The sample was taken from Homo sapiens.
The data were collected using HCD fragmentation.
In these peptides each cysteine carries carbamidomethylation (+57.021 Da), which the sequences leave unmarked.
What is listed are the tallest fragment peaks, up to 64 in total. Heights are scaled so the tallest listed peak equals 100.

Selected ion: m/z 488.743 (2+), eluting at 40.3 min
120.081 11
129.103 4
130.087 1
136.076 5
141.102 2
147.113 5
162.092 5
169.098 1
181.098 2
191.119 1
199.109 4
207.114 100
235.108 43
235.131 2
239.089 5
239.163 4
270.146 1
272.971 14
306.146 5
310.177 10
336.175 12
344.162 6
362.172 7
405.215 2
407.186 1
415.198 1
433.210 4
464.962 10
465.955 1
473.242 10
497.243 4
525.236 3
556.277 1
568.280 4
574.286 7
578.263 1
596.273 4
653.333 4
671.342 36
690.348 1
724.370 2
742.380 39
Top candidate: SFAPTYYK
Match probability: 99%
Other contenders: nothing close
Modified residues: none
Formula: C48H65N9O13
Calculated mass: 975.4702 Da
Intensity explained: 84%
From protein: Protein FAM163A (FAM163A, Q96GL9)
Taxon: Homo sapiens
Order not shown by the fragments: S1-F2
Ions assigned: Imm-F at 120.081; y1-H2O at 129.103; y1-NH3 at 130.087; Imm-Y at 136.076; int(AP-CO) at 141.102; y1 at 147.113; int(AP) at 169.098; int(PT-H2O) at 181.098; int(PT) at 199.109; a2 at 207.114; b2 at 235.108; int(APT) at 270.146; b3 at 306.146; y2 at 310.177; y5 2+ at 336.175; int(PTY-H2O) at 344.162; int(PTY) at 362.172; int(APTY) at 433.210; y3 at 473.242; int(PTYY) at 525.236; y4-H2O at 556.277; y4 at 574.286; y5-H2O at 653.333; y5 at 671.342; y6-H2O at 724.370; y6 at 742.380